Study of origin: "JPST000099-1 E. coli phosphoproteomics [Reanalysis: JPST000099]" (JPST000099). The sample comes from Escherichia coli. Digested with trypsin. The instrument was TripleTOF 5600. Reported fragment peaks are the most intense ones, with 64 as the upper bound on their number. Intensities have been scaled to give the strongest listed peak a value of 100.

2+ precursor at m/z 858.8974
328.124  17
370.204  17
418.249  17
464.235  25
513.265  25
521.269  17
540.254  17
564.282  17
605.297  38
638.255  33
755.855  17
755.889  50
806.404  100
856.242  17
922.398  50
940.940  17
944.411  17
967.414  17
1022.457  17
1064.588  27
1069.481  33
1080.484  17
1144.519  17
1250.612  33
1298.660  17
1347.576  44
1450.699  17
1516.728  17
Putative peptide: ALANFMFDSDEAMVR, strong
Formula: C74H113N19O24S2
Precursor error: +9.0 ppm
Share of listed intensity explained: 24%
Cleavages seen: 4 of 14
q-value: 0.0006
Source protein: Chaperone protein ClpB (clpB, P63285)
Location: 617-631
Organism: Escherichia coli
Neutral mass: 1715.780 Da
Residues the ladder does not order: A1-N4, F5-M6, D8-D10, E11-R15
Annotation:
ion	m/z
b4	370.20
y5	605.30
y8	922.40
y9	1069.48
y11	1347.58